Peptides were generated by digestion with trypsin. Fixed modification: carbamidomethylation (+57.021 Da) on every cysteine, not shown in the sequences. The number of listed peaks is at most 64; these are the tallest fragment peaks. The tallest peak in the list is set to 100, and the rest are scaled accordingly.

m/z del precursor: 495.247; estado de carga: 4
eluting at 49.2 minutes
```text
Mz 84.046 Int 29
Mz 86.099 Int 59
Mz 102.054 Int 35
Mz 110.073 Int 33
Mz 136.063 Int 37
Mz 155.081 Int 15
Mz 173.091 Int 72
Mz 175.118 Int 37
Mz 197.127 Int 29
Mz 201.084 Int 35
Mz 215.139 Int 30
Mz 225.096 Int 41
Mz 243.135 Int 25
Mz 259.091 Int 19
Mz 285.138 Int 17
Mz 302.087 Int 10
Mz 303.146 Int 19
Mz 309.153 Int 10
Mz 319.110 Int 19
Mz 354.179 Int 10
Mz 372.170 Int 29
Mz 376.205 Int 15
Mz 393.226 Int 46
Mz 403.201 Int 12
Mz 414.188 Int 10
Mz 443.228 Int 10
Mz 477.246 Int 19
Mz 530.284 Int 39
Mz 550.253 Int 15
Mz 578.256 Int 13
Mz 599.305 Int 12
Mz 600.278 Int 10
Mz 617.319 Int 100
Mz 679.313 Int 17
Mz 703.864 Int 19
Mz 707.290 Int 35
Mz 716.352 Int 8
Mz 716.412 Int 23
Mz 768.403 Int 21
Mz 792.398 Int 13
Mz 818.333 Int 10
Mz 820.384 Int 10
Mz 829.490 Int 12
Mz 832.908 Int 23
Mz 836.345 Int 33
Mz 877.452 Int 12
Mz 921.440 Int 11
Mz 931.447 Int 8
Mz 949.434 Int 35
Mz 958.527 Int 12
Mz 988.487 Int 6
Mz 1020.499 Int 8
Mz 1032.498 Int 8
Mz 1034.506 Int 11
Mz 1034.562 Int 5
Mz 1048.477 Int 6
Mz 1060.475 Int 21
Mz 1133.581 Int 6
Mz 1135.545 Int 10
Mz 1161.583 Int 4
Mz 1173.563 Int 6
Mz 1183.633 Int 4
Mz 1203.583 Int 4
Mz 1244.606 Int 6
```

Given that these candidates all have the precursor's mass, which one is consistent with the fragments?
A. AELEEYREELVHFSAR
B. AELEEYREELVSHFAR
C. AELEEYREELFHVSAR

B
The b and y ion matches total 13 for A, 15 for B and 11 for C.

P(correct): 0.99
Marked peaks: 617.319 [y5+], 173.091 [a2+], 86.099 [imm(L/I)], 393.226 [y3+], 225.096 [internal SH], 530.284 [y4+], 175.118 [y1+], 102.054 [imm(E)], 201.084 [b2+], 110.073 [imm(H)], 215.139 [internal EL-CO], 372.170 [internal SHF], 84.046 [imm(E-H2O)], 243.135 [internal EL], 716.412 [y6+], 832.908 [y13++], 768.403 [y12++], 259.091 [internal EE], 703.864 [y11++], 285.138 [internal HF], 376.205 [y3-NH3+], 578.256 [b14+++], 599.305 [y5-H2O+], 829.490 [y7+], 958.527 [y8+], 309.153 [y5++], 443.228 [b4+], 600.278 [y5-NH3+], 716.352 [b12-NH3++], 1020.499 [b8+], 1244.606 [b10-H2O+]